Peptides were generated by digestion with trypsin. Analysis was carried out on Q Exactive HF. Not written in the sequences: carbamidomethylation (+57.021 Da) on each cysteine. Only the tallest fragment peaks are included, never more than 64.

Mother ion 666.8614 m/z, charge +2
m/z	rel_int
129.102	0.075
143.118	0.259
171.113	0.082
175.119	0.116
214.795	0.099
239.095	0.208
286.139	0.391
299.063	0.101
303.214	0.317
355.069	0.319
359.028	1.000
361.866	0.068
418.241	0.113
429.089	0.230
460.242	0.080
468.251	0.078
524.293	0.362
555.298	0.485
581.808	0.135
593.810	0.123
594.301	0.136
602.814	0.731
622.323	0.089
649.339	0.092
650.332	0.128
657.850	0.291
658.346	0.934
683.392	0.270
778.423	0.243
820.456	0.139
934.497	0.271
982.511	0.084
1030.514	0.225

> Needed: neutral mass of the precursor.
The m/z less the proton mass (1.00728), all multiplied by 2, is 1331.708 Da.

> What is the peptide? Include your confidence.
GIDINHKHDRK 99%

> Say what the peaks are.
658.346: p-NH3++, 555.298: y4, 286.139: b3, 524.293: y8++, 303.214: y2, 657.850: p-H2O++, 934.497: y7, 683.392: y5, 143.118: a2, 778.423: b7, 1030.514: b9, 820.456: y6, 581.808: y9++, 650.332: b6, 593.810: b10++, 418.241: y3, 171.113: b2, 129.102: y1-H2O

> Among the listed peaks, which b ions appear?
b2, b3, b6, b7, b9 and b10.

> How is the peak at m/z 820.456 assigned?
m/z 820.456 is assigned as y6, that is, the last 6 residues (HKHDRK), charge 1+.

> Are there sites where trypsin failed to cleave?
The number of missed sites is 2: after K7 and R10.